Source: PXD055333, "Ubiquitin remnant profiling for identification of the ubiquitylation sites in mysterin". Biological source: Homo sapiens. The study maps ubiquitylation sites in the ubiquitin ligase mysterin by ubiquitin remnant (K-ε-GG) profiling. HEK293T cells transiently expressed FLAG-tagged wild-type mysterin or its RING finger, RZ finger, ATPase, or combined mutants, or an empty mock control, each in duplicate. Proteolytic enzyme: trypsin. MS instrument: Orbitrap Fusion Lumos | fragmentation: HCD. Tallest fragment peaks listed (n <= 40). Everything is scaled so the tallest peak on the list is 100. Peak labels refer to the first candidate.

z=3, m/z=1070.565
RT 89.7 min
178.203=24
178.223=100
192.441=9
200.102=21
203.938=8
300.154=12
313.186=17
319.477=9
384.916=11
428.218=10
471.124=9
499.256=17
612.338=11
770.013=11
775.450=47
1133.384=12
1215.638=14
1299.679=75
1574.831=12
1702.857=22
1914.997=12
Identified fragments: {"b2": 200.102, "internal IAD": 300.154, "b3": 313.186, "b5": 499.256, "b6": 612.338, "y6": 775.450, "y21 2+": 1215.638, "y23 2+": 1299.679, "y13": 1702.857, "y15": 1914.997}
Call: AQIADLPAGSSGNILVELDEAQK(gg)PYLVQR
Estimated probability: 0.90
Modified residues: a diglycine remnant of ubiquitin on K23
Theoretical neutral mass: 3208.6728 Da
Share of listed intensity explained: 54%
Bond coverage: 8 of 28
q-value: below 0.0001
Source protein: TATA-binding protein-associated factor 172 (BTAF1, O14981)
Protein positions: 996-1024
Observed mass: 3208.673 Da